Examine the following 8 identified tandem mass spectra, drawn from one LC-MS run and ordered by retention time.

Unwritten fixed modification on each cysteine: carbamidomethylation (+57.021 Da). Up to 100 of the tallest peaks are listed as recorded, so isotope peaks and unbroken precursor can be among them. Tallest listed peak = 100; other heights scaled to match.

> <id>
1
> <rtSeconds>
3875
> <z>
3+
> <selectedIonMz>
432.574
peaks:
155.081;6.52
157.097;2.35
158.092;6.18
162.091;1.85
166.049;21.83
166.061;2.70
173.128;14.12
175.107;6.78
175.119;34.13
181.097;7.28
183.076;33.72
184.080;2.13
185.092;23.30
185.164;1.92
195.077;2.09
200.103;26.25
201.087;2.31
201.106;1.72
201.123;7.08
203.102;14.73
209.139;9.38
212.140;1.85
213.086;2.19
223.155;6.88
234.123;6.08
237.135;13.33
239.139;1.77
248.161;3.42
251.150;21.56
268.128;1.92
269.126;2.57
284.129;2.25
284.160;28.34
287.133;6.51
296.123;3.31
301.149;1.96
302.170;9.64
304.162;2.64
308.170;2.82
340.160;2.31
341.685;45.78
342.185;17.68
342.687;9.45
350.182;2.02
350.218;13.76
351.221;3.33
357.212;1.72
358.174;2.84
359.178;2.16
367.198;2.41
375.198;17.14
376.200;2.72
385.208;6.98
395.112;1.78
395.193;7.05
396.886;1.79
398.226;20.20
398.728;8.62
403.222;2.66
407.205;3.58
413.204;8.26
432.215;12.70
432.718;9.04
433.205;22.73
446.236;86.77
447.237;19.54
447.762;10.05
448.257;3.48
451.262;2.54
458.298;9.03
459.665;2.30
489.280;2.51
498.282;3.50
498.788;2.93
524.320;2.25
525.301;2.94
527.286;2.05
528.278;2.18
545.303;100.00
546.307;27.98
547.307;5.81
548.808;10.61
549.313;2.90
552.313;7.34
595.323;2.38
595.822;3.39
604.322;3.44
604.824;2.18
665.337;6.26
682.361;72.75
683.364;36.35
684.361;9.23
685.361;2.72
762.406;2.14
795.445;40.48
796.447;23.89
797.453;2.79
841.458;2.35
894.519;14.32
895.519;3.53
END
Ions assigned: 158.092 y(1)-NH3, 173.128 TV-CO internal, 175.107 TT-CO internal, 175.119 y(1), 183.076 b(2)-NH3, 184.080 b(2)-NH3 isotope, 185.092 TT-H2O internal, 200.103 b(2), 201.087 AE internal, 201.106 b(2) isotope, 201.123 TV internal, 203.102 TT internal, 209.139 HV-CO internal, 223.155 LH-CO internal, 237.135 HV internal, 251.150 LH internal, 284.160 TTV-H2O internal, 287.133 y(2)-NH3, 301.149 b(3), 302.170 TTV internal, 304.162 y(2), 308.170 HVA internal, 341.685 y(6)^2, 342.185 y(6)^2 isotope, 342.687 y(6)^2 2nd isotope, 350.218 VLH internal, 351.221 VLH internal isotope, 358.174 y(3)-NH3, 367.198 b(7)-H2O^2, 375.198 y(3), 376.200 y(3) isotope, 398.226 y(7)^2, 398.728 y(7)^2 isotope, 446.236 y(4), 447.237 y(4) isotope, 447.762 y(8)^2, 489.280 y(9)-H2O^2, 498.282 y(9)^2, 498.788 y(9)^2 isotope, 528.278 y(5)-NH3, 545.303 y(5), 546.307 y(5) isotope, 547.307 y(5) 2nd isotope, 548.808 y(10)^2, 549.313 y(10)^2 isotope, 604.322 y(11)-NH3^2, 604.824 y(11)-NH3^2 isotope, 665.337 y(6)-NH3, 682.361 y(6), 683.364 y(6) isotope, 684.361 y(6) 2nd isotope, 685.361 y(6) 3rd isotope, 795.445 y(7), 796.447 y(7) isotope, 797.453 y(7) 2nd isotope, 894.519 y(8), 895.519 y(8) isotope
Sequence: AQTTVLHVAAER
Probability correct: 99%

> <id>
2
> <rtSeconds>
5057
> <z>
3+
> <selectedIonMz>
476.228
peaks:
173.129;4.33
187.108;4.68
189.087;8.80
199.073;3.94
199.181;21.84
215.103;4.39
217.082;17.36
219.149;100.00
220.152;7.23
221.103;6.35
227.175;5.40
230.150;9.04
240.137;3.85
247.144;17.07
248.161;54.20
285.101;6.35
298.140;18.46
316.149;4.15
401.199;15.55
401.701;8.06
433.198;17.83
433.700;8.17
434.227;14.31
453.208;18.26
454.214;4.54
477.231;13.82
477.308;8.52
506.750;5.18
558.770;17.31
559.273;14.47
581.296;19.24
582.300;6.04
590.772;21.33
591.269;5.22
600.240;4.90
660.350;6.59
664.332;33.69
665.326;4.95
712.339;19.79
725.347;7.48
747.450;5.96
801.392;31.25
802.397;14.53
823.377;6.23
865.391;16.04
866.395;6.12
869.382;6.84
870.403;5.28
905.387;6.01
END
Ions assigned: 187.108 VD-CO internal, 189.087 DT-CO internal, 199.073 DT-H2O internal, 215.103 VD internal, 217.082 DT internal, 219.149 a(2), 220.152 a(2) isotope, 230.150 y(2)-H2O, 247.144 b(2), 248.161 y(2), 285.101 HM[+15.9949] internal, 298.140 VDT-H2O internal, 316.149 VDT internal, 401.199 y(7)-CH4SO^2, 401.701 y(7)-CH4SO^2 isotope, 433.198 y(7)^2, 433.700 y(7)^2 isotope, 434.227 y(4), 453.208 DTVH internal, 454.214 DTVH internal isotope, 558.770 y(10)-CH4SO^2, 559.273 y(10)-CH4SO^2 isotope, 581.296 y(5), 582.300 y(5) isotope, 590.772 y(10)^2, 591.269 y(10)^2 isotope, 664.332 y(6)-CH4SO, 801.392 y(7)-CH4SO, 802.397 y(7)-CH4SO isotope, 865.391 y(7), 866.395 y(7) isotope
Sequence: FVDTVHM[+15.9949]FGETK
Probability correct: 85%
Not ruled out: FVDTVH[+15.9949]MFGETK [5%]
The site of the modification is ambiguous.

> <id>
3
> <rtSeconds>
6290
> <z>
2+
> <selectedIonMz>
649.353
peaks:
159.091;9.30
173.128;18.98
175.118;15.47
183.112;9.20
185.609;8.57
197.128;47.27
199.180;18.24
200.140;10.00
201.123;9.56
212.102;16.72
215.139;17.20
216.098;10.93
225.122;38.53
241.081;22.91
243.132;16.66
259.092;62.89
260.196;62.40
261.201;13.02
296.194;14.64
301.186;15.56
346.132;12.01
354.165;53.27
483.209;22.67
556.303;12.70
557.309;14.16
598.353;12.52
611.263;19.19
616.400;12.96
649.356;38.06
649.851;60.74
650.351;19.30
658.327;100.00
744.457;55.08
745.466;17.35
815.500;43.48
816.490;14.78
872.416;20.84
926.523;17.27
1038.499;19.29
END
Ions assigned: 197.128 a(2), 200.140 AK internal, 215.139 LE-CO internal, 225.122 b(2), 241.081 EE-H2O internal, 243.132 LE internal, 259.092 EE internal, 260.196 y(2), 261.201 y(2) isotope, 354.165 b(3), 483.209 b(4), 611.263 b(6), 616.400 y(5), 744.457 y(7), 745.466 y(7) isotope, 815.500 y(8), 926.523 y(9)-H2O, 1038.499 b(10)
Sequence: [-17.0265]-QLEEAGAKVEIK
Probability correct: 99%

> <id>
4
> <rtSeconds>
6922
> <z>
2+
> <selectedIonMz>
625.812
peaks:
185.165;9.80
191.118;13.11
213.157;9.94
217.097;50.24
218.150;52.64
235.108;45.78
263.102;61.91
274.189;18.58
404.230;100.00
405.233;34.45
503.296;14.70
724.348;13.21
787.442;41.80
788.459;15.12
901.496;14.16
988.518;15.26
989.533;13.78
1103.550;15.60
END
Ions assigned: 185.165 LV-CO internal, 213.157 LV internal, 218.150 y(2), 235.108 a(2), 263.102 b(2), 404.230 y(3), 405.233 y(3) isotope, 503.296 y(4), 787.442 y(7), 901.496 y(8), 988.518 y(9), 1103.550 y(10)
Sequence: FDSNGNLVWAK
Probability correct: 99%

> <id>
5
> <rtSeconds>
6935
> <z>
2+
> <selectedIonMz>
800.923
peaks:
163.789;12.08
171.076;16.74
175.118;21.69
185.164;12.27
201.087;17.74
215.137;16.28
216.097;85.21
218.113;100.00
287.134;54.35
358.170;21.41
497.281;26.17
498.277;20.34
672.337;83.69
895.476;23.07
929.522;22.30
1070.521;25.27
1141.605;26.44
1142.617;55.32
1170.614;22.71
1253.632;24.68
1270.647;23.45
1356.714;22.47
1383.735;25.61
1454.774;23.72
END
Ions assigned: 215.137 LT internal, 216.097 b(3), 287.134 b(4), 358.170 b(5), 672.337 b(8), 929.522 y(9), 1070.521 b(12), 1142.617 y(11), 1454.774 b(16)
Sequence: SGAAATGRPPGFVALTQ
Probability correct: 90%

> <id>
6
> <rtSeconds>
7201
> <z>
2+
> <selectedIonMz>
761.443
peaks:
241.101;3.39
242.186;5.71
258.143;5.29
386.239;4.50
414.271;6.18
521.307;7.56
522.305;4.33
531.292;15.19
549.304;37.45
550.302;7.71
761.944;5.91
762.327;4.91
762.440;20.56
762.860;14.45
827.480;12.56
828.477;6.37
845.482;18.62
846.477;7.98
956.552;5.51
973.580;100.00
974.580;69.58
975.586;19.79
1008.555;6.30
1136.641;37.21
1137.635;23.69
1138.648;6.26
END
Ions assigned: 242.186 IK internal, 258.143 b(3), 386.239 b(4), 521.307 a(5), 531.292 b(5)-H2O, 549.304 b(5), 550.302 b(5) isotope, 956.552 y(8)-NH3, 973.580 y(8), 974.580 y(8) isotope, 975.586 y(8) 2nd isotope, 1136.641 y(9), 1137.635 y(9) isotope, 1138.648 y(9) 2nd isotope
Sequence: SGIKYPVIVRFDK
Probability correct: 90%

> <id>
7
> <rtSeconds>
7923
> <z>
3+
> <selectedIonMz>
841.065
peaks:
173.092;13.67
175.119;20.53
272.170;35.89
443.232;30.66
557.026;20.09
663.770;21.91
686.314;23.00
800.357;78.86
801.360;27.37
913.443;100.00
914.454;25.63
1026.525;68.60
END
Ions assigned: 175.119 y(1), 272.170 y(2), 443.232 y(4), 686.314 y(6), 800.357 y(7), 801.360 y(7) isotope, 913.443 y(8), 914.454 y(8) isotope, 1026.525 y(9)
Sequence: DSGM[+15.9949]SIRFDDNAAVIINQDGNPR
Probability correct: 90%

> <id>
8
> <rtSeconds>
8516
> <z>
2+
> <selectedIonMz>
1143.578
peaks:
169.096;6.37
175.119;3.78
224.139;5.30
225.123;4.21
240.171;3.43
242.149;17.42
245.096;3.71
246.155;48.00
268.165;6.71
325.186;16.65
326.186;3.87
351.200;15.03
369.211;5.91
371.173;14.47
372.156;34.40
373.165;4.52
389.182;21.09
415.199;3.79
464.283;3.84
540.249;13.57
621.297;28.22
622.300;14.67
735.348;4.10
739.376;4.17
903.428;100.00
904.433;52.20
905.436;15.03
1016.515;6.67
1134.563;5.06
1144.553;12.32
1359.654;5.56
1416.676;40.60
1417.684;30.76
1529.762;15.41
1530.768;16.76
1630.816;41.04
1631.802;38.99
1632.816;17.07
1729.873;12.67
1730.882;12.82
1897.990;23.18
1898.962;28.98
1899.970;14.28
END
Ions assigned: 169.096 PA internal, 175.119 y(1), 224.139 b(2)-H2O, 225.123 b(2)-NH3, 242.149 b(2), 245.096 M[+15.9949]P internal, 246.155 y(2), 268.165 PAV internal, 325.186 b(3)-CH4SO, 326.186 b(3)-CH4SO isotope, 369.211 PAVT internal, 371.173 b(3)-H2O, 372.156 b(3)-NH3, 389.182 b(3), 415.199 M[+15.9949]PAV internal, 540.249 b(5)-NH3, 621.297 y(5), 622.300 y(5) isotope, 735.348 y(6), 739.376 b(7)-H2O, 903.428 y(8), 904.433 y(8) isotope, 905.436 y(8) 2nd isotope, 1016.515 y(9), 1134.563 parent-H2O^2, 1359.654 y(12), 1416.676 y(13), 1417.684 y(13) isotope, 1529.762 y(14), 1530.768 y(14) isotope, 1630.816 y(15), 1729.873 y(16), 1730.882 y(16) isotope, 1897.990 y(18)
Sequence: QLM[+15.9949]PAVTIGNTQIPANPYDAR
Probability correct: 99%

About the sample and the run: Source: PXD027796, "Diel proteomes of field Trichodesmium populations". The sample was digested using trypsin. Recorded on Q Exactive HF.